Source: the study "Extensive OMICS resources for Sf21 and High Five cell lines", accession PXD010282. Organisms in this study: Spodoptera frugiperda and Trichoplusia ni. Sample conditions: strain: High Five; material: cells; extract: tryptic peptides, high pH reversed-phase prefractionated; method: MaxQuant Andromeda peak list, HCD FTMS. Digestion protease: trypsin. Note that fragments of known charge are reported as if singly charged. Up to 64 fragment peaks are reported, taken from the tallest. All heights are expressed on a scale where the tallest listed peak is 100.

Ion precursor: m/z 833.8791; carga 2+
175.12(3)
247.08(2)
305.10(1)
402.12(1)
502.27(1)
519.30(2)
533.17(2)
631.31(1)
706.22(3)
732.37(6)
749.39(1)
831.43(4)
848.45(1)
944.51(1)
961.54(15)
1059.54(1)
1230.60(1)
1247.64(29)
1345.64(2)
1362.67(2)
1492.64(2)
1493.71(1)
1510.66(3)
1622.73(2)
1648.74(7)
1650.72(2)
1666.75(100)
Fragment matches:
| m/z | ion |
|---|---|
| 175.12 | y1 +R |
| 519.30 | y4 +TSR |
| 749.39 | y6 +TE |
| 848.45 | y7 +V |
| 961.54 | y8 +L |
| 1247.64 | y11 +GND |
| 1362.67 | y12 +D |
| 1493.71 | y13 +M |
| 305.10 | b2 +(ac)-MM |
| 706.22 | b6 |
| 1492.64 | b13 |
| 502.27 | y4-NH3 |
| 631.31 | y5-NH3 |
| 732.37 | y6-NH3 |
| 831.43 | y7-NH3 |
| 944.51 | y8-NH3 |
| 1059.54 | y9-NH3 |
| 1230.60 | y11-NH3 |
| 1345.64 | y12-NH3 |
| 1666.75 | precursor |
| 402.12 | internal DGND |
Candidate peptides: {"(ac)-MMDGNDLVTETSRR": "confident"}
Molecular formula: C65H111N21O26S2; Theoretical neutral mass: 1665.7451 Da; Cleavages seen: 8 of 13; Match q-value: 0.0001; Precursor neutral mass: 1665.744 Da